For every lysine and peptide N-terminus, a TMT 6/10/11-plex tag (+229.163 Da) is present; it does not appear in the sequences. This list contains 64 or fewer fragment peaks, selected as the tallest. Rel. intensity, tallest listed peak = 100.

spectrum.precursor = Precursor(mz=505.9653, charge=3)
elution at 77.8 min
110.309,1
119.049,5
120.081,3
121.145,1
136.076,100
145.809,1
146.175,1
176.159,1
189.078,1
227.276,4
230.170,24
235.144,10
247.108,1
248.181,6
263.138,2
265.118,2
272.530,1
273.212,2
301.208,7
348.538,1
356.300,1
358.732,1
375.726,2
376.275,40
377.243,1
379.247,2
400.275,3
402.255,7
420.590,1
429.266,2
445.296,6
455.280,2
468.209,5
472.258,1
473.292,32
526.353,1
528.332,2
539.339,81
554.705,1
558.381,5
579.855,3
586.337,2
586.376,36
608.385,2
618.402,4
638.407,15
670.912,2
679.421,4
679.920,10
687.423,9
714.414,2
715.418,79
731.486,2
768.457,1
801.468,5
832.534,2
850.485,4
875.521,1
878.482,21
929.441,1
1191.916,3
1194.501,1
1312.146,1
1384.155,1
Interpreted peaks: imm(Y) at 136.076; y2 at 539.339; b5 at 715.418; y1 at 376.275; b4 at 586.376; b3 at 473.292; cleaved tag at 230.170; b6 at 878.482; y3 at 638.407; internal-YV-CO at 235.144; a5 at 687.423; b2 at 402.255; b1 at 301.208; a3 at 445.296; y4 at 801.468; a4 at 558.381; a6 at 850.485; b3-H2O at 455.280; a1 at 273.212; internal-YV at 263.138; y6 3+ at 348.538
Sequence: ATALEYVYK, 0.99
PTMs: only the fixed ones | Theoretical neutral mass: 1514.8750 Da | Mass error: -0.6 ppm | Bond coverage: 8 of 8 | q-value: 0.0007 | Source protein: Biogenesis of lysosome-related organelles complex 1 subunit 1 (BLOC1S1, P78537) | Location: 137-145 | Observed mass: 1514.874 Da | Peptide ends: one end was not made by the enzyme

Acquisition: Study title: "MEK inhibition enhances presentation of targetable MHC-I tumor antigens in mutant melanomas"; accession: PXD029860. Organism(s): Homo sapiens. The study asks how MEK inhibition changes the repertoire of MHC-I-presented peptides in NRAS or BRAF mutant melanoma cell lines. Quantitative immunopeptidomics, with ubiquitination and protein expression profiling, compared MEK inhibitor-treated cells with controls to find upregulated tumor antigens that can then be targeted with pMHC-specific T cell engagers and antibody drug conjugates. Conditions of this sample: strain: SK-MEL-28; material: melanoma cells. Proteolysis was carried out with trypsin. Note that the data were acquired on Orbitrap Exploris 480 with HCD fragmentation.